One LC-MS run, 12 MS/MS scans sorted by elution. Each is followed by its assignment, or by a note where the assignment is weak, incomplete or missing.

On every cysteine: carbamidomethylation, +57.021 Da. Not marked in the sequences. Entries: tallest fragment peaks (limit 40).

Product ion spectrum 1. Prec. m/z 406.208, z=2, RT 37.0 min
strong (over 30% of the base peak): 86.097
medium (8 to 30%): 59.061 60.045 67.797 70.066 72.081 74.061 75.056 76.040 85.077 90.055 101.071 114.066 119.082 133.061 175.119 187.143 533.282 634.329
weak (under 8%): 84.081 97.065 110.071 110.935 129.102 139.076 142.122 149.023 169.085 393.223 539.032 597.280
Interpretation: unknown
Neutral mass: 810.401 Da

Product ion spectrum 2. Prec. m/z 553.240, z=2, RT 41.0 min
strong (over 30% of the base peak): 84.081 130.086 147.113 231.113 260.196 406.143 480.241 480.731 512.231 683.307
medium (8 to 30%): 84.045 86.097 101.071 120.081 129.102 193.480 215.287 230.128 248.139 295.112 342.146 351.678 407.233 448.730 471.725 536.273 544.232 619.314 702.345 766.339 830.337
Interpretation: no reliable match
Neutral mass: 1104.465 Da

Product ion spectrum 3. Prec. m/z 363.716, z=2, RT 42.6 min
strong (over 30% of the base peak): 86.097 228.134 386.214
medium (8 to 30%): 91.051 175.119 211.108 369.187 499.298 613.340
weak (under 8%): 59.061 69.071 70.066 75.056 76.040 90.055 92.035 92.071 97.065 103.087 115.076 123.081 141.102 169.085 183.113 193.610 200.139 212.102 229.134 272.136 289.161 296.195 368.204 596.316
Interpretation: none found
Neutral mass: 725.417 Da

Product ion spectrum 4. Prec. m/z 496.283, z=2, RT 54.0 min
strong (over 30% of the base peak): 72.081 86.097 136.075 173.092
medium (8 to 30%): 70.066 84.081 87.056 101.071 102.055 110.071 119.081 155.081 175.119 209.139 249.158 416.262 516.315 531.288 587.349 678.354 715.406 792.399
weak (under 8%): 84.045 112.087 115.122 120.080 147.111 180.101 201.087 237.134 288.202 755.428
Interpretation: unknown
Neutral mass: 990.551 Da

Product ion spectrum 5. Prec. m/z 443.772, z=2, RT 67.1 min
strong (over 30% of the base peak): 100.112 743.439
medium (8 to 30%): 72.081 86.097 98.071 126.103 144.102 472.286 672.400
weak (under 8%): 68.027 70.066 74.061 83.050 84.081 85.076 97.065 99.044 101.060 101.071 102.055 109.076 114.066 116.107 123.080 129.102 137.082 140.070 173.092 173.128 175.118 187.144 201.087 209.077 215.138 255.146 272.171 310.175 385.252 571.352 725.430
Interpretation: not identified
Neutral mass: 885.529 Da

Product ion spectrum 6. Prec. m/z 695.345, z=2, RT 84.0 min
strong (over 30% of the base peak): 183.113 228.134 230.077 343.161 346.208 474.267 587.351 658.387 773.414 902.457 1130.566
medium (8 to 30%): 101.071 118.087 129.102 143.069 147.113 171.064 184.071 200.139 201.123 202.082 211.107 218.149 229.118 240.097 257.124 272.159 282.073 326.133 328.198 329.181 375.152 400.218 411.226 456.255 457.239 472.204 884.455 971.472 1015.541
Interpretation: unassigned
Neutral mass: 1388.675 Da

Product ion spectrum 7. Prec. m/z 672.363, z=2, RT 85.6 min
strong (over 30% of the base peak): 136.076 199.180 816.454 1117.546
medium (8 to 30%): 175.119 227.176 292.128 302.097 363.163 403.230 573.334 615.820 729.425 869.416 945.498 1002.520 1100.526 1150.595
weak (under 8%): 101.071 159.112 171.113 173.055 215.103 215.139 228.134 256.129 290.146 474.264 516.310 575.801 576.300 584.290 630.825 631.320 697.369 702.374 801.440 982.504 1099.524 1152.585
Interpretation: unknown
Neutral mass: 1342.711 Da

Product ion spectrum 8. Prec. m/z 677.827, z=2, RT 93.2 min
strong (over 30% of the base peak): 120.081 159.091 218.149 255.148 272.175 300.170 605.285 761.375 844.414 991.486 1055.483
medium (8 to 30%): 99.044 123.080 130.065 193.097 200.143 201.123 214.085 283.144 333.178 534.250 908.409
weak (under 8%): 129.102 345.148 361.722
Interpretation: no reliable match
Neutral mass: 1353.639 Da

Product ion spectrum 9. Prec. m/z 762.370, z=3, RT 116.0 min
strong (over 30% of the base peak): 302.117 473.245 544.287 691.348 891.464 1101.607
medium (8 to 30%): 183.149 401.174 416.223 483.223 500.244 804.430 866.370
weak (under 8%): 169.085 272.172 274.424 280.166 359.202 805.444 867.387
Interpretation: no confident match
Neutral mass: 2284.088 Da

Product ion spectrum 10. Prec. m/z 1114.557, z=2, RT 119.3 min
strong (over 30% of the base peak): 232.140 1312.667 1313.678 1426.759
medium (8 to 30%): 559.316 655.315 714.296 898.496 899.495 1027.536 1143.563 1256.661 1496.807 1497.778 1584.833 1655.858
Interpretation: no peptide assigned
Neutral mass: 2227.099 Da

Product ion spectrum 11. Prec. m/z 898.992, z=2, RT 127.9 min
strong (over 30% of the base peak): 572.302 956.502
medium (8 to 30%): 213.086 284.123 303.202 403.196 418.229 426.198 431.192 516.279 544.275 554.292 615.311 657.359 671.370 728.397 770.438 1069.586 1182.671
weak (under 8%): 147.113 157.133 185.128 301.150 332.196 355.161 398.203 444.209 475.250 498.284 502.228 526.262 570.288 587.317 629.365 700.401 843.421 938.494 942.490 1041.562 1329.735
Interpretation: no reliable match
Neutral mass: 1795.969 Da

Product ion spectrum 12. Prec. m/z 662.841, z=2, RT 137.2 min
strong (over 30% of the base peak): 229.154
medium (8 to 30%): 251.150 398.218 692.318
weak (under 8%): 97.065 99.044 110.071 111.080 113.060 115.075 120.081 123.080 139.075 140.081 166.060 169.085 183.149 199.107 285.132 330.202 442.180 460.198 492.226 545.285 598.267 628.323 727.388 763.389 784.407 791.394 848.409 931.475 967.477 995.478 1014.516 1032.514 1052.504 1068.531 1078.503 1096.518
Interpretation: no peptide assigned
Neutral mass: 1323.667 Da

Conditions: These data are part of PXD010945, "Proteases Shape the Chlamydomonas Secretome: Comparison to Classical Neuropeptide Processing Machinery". Organism of origin: Chlamydomonas reinhardtii. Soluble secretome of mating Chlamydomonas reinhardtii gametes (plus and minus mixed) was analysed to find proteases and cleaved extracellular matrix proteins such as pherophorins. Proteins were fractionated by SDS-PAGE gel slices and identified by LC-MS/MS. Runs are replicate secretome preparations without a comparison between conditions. Sample details: material: soluble secretome of mating gametes; extract: SDS-PAGE gel slice, tryptic digest. Proteolysis was carried out with trypsin. Acquisition instrument: Orbitrap Fusion.